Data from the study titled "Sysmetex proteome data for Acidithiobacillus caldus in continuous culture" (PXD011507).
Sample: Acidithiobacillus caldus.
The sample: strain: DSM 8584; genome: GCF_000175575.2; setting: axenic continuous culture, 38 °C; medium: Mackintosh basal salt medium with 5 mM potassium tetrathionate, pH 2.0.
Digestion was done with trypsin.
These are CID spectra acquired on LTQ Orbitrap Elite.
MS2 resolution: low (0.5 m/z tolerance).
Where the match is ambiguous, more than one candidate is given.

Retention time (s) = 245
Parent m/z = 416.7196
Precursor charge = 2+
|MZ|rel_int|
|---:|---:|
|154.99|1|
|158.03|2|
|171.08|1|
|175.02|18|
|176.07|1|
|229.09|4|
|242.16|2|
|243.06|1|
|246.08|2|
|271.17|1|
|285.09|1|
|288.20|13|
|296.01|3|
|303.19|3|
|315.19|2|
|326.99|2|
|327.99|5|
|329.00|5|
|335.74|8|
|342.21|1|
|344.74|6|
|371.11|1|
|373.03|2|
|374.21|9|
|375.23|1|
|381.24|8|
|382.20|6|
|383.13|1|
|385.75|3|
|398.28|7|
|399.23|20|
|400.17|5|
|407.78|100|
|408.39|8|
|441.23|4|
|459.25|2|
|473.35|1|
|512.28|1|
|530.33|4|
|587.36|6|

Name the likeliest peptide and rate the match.
  SGTGGVAQR: very strong

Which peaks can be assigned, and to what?
y1-NH3	158.03
y1	175.02
b3	246.08
y7-H2O^2+	335.74
y7^2+	344.74
y3	374.21
y3 isotope	375.23
p-H2O^2+	407.78
b6-H2O	441.23
y6	587.36

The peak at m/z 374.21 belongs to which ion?
The signal at m/z 374.21 corresponds to y3, namely the last 3 residues (AQR), charge 1+.

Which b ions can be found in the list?
b3.

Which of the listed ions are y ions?
y1, y3, y6 and y7.

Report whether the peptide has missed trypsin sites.
No missed sites.